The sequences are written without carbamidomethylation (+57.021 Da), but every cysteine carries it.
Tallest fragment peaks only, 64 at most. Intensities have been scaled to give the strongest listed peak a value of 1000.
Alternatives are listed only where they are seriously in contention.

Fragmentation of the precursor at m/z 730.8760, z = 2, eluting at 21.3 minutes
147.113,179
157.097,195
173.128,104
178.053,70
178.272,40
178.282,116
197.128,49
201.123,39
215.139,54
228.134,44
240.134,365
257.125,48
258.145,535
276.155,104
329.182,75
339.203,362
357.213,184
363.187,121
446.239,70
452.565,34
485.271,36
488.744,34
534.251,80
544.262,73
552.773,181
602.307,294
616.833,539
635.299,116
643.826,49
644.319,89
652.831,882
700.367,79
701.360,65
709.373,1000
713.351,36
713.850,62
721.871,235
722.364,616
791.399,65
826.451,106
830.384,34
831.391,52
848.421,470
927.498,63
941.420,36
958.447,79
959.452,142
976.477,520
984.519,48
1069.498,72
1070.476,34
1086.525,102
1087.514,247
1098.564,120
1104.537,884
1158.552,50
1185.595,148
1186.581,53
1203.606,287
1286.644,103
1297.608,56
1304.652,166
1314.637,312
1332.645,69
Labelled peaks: 147.113 = y1 +K | 276.155 = y2 +E | 363.187 = y3 +S | 534.251 = y5 +GN | 635.299 = y6 +T | 791.399 = y7 +R | 848.421 = y8 +G | 976.477 = y9 +Q | 488.744 = y9 2+ | 1104.537 = y10 +Q | 552.773 = y10 2+ | 1203.606 = y11 +V | 602.307 = y11 2+ | 1304.652 = y12 +T | 652.831 = y12 2+ | 157.097 = b1 +(+43.01)-I | 258.145 = b2 +T | 357.213 = b3 +V | 485.271 = b4 +Q | 826.451 = b7 +QGR | 927.498 = b8 +T | 984.519 = b9 +G | 1098.564 = b10 +N | 1185.595 = b11 +S | 1314.637 = b12 +E | 831.391 = y8-NH3 | 959.452 = y9-NH3 | 1086.525 = y10-H2O | 1087.514 = y10-NH3 | 544.262 = y10-NH3 2+ | 1186.581 = y11-NH3 | 1286.644 = y12-H2O | 643.826 = y12-H2O 2+ | 644.319 = y12-NH3 2+ | 240.134 = b2-H2O | 339.203 = b3-H2O | 1297.608 = b12-NH3 | 721.871 = prec-H2O 2+ | 722.364 = prec-NH3 2+ | 173.128 = int(TV-CO) | 201.123 = int(TV) | 228.134 = int(VQ) | 257.125 = int(QQ) | 329.182 = int(TVQ)
Peptide: (+43.01)-ITVQQGRTGNSEK
Confidence: likely, 80%
Other possibilities: something unlisted [unlikely, 20%]

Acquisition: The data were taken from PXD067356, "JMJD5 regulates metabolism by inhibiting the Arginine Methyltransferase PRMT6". The study's record names Homo sapiens and Mus musculus. Experimental condition: genotype: JMJD5 wild type. The peptides come from proteins digested with trypsin. The instrument in this experiment was Orbitrap Fusion Lumos; ions were fragmented by HCD.